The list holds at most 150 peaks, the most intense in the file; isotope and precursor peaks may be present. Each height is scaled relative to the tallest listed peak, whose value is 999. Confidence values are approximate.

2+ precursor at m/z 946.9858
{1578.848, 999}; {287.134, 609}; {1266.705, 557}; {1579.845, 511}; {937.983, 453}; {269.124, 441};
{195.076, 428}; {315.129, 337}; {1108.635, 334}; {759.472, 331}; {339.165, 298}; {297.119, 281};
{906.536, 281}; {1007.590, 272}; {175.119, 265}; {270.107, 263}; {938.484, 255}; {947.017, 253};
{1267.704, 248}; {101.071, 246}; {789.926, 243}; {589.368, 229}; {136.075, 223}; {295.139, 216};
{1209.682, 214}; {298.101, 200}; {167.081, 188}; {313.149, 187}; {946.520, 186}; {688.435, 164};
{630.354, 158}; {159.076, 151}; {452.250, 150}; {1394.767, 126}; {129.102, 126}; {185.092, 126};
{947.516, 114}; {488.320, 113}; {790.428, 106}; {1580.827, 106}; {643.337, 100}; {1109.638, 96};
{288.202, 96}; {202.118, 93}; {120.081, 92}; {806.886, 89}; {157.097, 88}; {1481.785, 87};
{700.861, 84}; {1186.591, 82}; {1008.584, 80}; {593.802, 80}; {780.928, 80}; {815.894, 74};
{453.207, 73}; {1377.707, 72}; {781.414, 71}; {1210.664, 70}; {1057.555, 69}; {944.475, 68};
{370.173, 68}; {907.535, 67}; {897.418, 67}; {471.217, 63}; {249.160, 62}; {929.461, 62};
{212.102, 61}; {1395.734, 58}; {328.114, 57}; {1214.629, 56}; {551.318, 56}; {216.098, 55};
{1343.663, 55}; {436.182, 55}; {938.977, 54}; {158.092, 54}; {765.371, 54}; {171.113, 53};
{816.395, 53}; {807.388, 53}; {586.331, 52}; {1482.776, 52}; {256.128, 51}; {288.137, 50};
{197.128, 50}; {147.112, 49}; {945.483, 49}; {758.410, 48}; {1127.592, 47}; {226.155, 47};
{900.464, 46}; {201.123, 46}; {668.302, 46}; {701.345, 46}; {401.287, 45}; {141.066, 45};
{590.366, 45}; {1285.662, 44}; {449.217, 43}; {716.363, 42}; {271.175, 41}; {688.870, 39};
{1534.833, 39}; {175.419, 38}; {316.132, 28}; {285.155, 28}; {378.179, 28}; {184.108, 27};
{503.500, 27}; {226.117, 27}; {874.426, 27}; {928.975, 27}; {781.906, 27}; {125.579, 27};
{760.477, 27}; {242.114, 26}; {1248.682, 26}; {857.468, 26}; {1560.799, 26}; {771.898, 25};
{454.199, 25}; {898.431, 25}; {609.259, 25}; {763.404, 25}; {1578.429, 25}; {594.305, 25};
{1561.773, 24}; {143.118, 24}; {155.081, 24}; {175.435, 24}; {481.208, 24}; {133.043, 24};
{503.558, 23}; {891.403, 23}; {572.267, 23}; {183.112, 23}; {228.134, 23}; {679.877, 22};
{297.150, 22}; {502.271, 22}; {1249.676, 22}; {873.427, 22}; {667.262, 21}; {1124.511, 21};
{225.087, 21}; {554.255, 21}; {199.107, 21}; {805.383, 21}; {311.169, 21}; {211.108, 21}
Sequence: QE[Carbamidomethyl]PSQGTTTFAVTSILR
Certainty: possible
Also possible: [Carbamidomethyl]-QEPSQGTTTFAVTSILR, unlikely
Same sequence; the site is what is uncertain.
Peak identities (first sequence): a1 = 101.071 | immonium F = 120.081 | int. GT-H2O = 141.066 | int. AV-CO = 143.118 | int. PS-CO = 157.097 | y1-NH3 = 158.092 | int. GT = 159.076 | int. PS-H2O = 167.081 | int. AV = 171.113 | y1 = 175.119 | int. VT-H2O = 183.112 | int. PS = 185.092 | int. VT = 201.123 | int. SQ = 216.098 | y2-NH3 = 271.175 | a2 = 287.134 | a2 isotope = 288.137 | y2 = 288.202 | int. PSQ-H2O = 295.139 | b2-H2O = 297.119 | b2-NH3 = 298.101 | int. PSQ = 313.149 | b2 = 315.129 | b2 isotope = 316.132 | int. PSQG = 370.173 | y3 = 401.287 | int. PSQGT = 471.217 | b4-H2O = 481.208 | y4 = 488.320 | int. PSQGTT = 572.267 | y5 = 589.368 | y5 isotope = 590.366 | b5-H2O = 609.259 | b6-NH3 = 667.262 | y6 = 688.435 | y7 = 759.472 | y7 isotope = 760.477 | y15-H2O++ = 780.928 | y15-NH3++ = 781.414 | y15++ = 789.926 | y15++ isotope = 790.428 | y8 = 906.536 | y8 isotope = 907.535 | precursor-H2O++ = 937.983 | precursor-H2O++ isotope = 938.484 | y9 = 1007.590 | y10 = 1108.635 | y10 isotope = 1109.638 | y11 = 1209.682 | y12 = 1266.705 | y12 isotope = 1267.704 | y13 = 1394.767 | y14 = 1481.785 | y14 isotope = 1482.776 | y15 = 1578.848 | y15 isotope = 1579.845

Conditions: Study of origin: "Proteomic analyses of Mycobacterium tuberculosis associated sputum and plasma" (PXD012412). Organisms in this study: Mycobacterium tuberculosis and Homo sapiens. The sample: extract: FASP tryptic digest. The proteins underwent trypsin digestion. Peptides were fragmented with HCD and the spectra were recorded on Q Exactive.